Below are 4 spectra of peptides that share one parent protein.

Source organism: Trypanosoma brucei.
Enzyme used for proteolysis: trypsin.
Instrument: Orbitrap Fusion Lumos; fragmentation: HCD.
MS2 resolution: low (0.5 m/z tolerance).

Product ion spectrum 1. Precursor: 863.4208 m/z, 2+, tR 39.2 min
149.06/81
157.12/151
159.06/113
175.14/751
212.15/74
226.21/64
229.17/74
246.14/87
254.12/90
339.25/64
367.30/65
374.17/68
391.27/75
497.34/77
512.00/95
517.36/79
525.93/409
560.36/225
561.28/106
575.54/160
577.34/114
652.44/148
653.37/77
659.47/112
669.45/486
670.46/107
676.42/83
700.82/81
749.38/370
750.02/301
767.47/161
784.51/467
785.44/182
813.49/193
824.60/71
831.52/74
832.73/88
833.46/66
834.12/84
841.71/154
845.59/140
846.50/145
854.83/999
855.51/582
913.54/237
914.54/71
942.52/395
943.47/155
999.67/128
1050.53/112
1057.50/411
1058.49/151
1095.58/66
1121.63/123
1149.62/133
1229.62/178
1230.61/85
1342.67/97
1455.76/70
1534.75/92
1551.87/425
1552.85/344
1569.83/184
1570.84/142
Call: RNLIGDDEHVWTDR
Probability correct: 0.99
Not ruled out: -
Ions assigned: {"157.12": "y1-H2O", "159.06": "immonium W", "175.14": "y1", "254.12": "b2-NH3", "367.30": "b3-NH3", "374.17": "y3-NH3", "391.27": "y3", "497.34": "b4", "525.93": "b9²⁺", "560.36": "y4-NH3", "561.28": "y4-NH3 M+1", "575.54": "b10²⁺", "577.34": "y4", "652.44": "b6-NH3", "653.37": "b6-NH3 M+1", "659.47": "y5-NH3 or b11-H2O²⁺", "669.45": "b6", "670.46": "b6 M+1", "676.42": "y5", "767.47": "b7-NH3", "784.51": "b7", "785.44": "b7 M+1", "813.49": "y6", "854.83": "parent-H2O²⁺", "913.54": "b8", "914.54": "b8 M+1", "942.52": "y7", "943.47": "y7 M+1", "1050.53": "b9", "1057.50": "y8", "1058.49": "y8 M+1", "1121.63": "a10", "1149.62": "b10", "1229.62": "y10", "1230.61": "y10 M+1", "1342.67": "y11", "1455.76": "y12", "1534.75": "b13-NH3", "1551.87": "b13", "1552.85": "b13 M+1", "1569.83": "y13", "1570.84": "y13 M+1"}

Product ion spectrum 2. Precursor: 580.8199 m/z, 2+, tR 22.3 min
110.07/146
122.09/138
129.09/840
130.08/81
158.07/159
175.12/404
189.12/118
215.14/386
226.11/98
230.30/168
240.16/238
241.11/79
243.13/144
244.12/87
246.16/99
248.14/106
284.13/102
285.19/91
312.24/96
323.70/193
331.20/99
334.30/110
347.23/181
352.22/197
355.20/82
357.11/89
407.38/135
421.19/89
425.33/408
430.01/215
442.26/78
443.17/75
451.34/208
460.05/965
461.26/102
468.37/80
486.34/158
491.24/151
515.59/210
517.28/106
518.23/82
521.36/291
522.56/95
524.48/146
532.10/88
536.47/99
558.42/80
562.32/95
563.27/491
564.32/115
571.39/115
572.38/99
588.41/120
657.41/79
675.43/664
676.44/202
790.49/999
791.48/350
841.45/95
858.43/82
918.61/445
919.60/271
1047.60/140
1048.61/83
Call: LEKDSQLTAR
Probability correct: 0.99
Not ruled out: -
Ions assigned: {"175.12": "y1", "215.14": "a2", "243.13": "b2", "246.16": "y2", "347.23": "y3", "442.26": "y4-H2O", "460.05": "y8²⁺", "468.37": "b4-H2O", "486.34": "b4", "524.48": "y9²⁺", "571.39": "y5-NH3", "588.41": "y5", "657.41": "y6-H2O", "675.43": "y6", "676.44": "y6 M+1", "790.49": "y7", "791.48": "y7 M+1", "918.61": "y8", "919.60": "y8 M+1", "1047.60": "y9", "1048.61": "y9 M+1"}

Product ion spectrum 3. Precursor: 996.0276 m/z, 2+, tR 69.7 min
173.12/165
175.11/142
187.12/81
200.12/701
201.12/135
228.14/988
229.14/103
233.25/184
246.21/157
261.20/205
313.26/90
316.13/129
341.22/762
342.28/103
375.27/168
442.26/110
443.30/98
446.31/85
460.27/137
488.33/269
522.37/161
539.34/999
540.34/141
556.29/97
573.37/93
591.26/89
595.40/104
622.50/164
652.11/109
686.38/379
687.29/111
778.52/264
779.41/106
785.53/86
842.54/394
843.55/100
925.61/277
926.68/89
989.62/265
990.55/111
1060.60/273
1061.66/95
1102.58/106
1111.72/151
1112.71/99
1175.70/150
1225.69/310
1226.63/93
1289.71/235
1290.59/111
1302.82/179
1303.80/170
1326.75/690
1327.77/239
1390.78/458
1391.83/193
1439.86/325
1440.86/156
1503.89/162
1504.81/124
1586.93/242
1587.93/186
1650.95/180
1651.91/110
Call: NIIFLTNDAFGVM(+15.99)PPVAR
Probability correct: 0.99
Not ruled out: -
Ions assigned: {"175.11": "y1", "200.12": "a2", "228.14": "b2", "246.21": "y2", "313.26": "a3", "341.22": "b3", "442.26": "y4", "460.27": "a4", "488.33": "b4", "522.37": "y5-NH3", "539.34": "y5", "540.34": "y5 M+1", "573.37": "a5", "686.38": "y6", "687.29": "y6 M+1", "785.53": "y7", "842.54": "y8", "843.55": "y8 M+1", "989.62": "y9", "990.55": "y9 M+1", "1060.60": "y10", "1061.66": "y10 M+1", "1175.70": "y11", "1289.71": "y12", "1290.59": "y12 M+1", "1390.78": "y13", "1391.83": "y13 M+1", "1503.89": "y14", "1504.81": "y14 M+1", "1650.95": "y15", "1651.91": "y15 M+1"}

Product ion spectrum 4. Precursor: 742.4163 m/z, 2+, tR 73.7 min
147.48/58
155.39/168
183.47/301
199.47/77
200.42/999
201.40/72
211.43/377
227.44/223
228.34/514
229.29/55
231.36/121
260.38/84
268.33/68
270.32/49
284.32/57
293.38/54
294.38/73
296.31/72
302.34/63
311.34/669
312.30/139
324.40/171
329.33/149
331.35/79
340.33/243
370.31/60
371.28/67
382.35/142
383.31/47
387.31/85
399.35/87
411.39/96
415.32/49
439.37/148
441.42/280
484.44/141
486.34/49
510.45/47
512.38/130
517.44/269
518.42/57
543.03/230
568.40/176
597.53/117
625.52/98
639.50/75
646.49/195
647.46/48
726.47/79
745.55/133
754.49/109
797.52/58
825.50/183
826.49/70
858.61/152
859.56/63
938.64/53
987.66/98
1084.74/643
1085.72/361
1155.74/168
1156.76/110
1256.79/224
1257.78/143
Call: NLTAPELVEWALK
Probability correct: 0.99
Not ruled out: -
Ions assigned: {"200.42": "a2", "228.34": "b2", "260.38": "y2", "311.34": "b3-H2O", "329.33": "b3", "331.35": "y3", "382.35": "b4-H2O", "517.44": "y4", "518.42": "y4 M+1", "543.03": "y9²⁺", "646.49": "y5", "647.46": "y5 M+1", "745.55": "y6", "858.61": "y7", "859.56": "y7 M+1", "987.66": "y8", "1084.74": "y9", "1085.72": "y9 M+1", "1155.74": "y10", "1156.76": "y10 M+1", "1256.79": "y11", "1257.78": "y11 M+1"}

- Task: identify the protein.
  Phosphoenolpyruvate carboxykinase (ATP), glycosomal (P13735).

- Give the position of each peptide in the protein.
  NLTAPELVEWALK (8-20), LEKDSQLTAR (21-30), RNLIGDDEHVWTDR (236-249), NIIFLTNDAFGVMPPVAR (329-346).

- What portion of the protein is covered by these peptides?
  55 of 472 residues (12%).